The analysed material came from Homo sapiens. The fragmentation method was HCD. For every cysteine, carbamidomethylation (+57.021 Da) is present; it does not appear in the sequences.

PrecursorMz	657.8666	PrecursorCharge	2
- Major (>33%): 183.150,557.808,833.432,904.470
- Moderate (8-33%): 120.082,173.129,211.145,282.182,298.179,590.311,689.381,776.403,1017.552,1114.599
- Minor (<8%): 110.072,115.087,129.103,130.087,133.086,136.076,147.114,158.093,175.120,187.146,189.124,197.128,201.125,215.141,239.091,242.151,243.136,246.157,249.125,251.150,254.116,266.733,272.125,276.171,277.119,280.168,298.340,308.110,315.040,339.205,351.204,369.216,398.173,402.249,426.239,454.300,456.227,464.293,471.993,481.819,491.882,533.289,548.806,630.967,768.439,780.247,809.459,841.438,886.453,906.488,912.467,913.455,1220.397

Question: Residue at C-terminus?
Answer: Arginine, symbol R.

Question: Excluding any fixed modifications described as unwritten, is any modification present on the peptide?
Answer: The answer is no.

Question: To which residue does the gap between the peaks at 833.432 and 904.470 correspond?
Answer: For a gap of 71.038, the match is alanine (A), with residue mass 71.037.

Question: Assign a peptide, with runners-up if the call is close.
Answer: SLPIAGSVGMGVAR 99%

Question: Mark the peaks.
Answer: y1-NH3 (158.093), a2 (173.129), y1 (175.120), internal LP-CO (183.150), b2 (201.125), internal LP (211.145), internal IAG (242.151), y2 (246.157), b3-H2O (280.168), internal PIA (282.182), b3 (298.179), internal PIAG (339.205), y4 (402.249), internal PIAGS (426.239), b5-H2O (464.293), y5 (533.289), y12-H2O 2+ (548.806), y12 2+ (557.808), y6 (590.311), y7 (689.381), y8 (776.403), y9 (833.432), y10-H2O (886.453), y10 (904.470), y11 (1017.552), y12 (1114.599)